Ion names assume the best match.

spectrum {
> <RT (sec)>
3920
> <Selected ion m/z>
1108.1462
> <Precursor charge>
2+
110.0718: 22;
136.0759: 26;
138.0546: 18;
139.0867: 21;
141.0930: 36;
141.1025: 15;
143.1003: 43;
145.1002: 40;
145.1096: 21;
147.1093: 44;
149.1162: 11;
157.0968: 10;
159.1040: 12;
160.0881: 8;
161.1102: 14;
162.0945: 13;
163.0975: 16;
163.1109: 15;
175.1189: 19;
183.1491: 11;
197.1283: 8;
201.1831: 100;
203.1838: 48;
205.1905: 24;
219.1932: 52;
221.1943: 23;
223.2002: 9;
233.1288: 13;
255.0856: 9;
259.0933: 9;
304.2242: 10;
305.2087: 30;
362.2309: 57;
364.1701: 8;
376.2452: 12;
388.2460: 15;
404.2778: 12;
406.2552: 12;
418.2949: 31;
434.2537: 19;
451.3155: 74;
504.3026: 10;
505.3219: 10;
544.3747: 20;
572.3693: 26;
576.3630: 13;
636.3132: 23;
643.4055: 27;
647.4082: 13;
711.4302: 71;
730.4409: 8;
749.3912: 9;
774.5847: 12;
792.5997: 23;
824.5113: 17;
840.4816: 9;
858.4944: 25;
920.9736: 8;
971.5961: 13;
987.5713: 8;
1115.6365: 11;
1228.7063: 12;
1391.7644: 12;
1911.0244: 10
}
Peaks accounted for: y1 (451.3155); y3 (711.4302); y4 (824.5113); y5 (987.5713); b1 (362.2309); b3 (572.3693); b4 (643.4055); b5 (730.4409); b6 (858.4944); b7 (971.5961); b9 (1115.6365); b10 (1228.7063); b11 (1391.7644); b6-H2O (840.4816); a3 (544.3747); Imm-Y (136.0759); cleaved tag (305.2087)
Hits: {"[iTRAQ8plex]-GPLASQISGLYLPYK[iTRAQ8plex]": "secure, 99%"}
Calculated monoisotopic mass: 2214.2874 Da; Share of listed intensity explained: 32%; Backbone bonds with an ion: 11 of 14; Species: Homo sapiens

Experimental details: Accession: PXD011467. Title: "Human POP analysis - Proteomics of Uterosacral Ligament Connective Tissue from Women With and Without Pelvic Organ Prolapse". The sample derives from Homo sapiens. The sample: material: uterosacral ligament connective tissue. Protease for the digest: trypsin. Measured on Q Exactive.